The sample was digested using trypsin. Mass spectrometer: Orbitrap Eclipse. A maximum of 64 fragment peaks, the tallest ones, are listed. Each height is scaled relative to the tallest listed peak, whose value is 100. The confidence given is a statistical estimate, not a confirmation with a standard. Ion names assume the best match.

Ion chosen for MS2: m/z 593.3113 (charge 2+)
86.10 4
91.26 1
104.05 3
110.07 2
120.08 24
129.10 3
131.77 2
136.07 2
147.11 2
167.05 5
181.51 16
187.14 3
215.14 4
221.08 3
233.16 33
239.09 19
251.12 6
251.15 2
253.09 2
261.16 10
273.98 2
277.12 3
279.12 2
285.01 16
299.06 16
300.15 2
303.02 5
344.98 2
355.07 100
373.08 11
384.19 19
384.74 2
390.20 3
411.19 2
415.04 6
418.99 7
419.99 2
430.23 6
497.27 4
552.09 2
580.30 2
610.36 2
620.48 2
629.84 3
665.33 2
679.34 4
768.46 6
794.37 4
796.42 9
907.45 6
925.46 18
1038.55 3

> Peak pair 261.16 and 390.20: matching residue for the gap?
The residue mass of glutamate (E) is 129.04, which matches the gap of 129.04.

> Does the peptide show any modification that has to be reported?
None to report.

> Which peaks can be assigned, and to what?
384.19: y3; 497.27: y4; 610.36: y5; 796.42: y7; 925.46: y8; 1038.55: y9; 261.16: b2; 390.20: b3; 907.45: y8-H2O; 233.16: a2; 300.15: internal-LEG; 86.10: imm L/I; 110.07: imm H; 120.08: imm F

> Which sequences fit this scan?
FLEGELIHDL, almost certain

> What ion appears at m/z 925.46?
The signal at m/z 925.46 corresponds to y8, namely the last 8 residues (EGELIHDL), charge 1+.